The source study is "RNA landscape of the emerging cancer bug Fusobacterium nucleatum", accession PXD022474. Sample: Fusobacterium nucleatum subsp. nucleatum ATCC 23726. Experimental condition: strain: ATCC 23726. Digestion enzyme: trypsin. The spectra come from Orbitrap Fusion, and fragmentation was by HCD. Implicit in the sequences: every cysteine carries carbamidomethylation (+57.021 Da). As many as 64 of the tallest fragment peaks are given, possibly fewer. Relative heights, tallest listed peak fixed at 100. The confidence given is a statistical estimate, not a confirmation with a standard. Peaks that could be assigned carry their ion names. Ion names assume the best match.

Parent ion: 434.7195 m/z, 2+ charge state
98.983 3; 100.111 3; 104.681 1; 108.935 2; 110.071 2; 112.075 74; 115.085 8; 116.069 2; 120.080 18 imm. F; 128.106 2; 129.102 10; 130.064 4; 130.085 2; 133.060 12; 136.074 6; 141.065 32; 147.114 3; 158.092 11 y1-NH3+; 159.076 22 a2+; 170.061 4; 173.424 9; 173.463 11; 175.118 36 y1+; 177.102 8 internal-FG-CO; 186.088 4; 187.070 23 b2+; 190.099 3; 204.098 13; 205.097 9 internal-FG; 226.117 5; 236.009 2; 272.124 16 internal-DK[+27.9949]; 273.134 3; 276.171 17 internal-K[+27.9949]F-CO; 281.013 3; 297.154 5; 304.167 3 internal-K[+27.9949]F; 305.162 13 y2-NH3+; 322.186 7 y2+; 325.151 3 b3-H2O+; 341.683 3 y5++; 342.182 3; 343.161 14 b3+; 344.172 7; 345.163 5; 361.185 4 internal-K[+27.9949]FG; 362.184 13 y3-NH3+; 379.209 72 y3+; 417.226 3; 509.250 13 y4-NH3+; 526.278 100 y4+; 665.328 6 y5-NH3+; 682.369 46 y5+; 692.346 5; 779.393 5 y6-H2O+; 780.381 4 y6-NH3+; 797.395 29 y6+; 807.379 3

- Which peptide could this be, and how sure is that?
    ADK[+27.9949]FGFR, 0.90

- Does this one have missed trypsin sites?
  None were missed.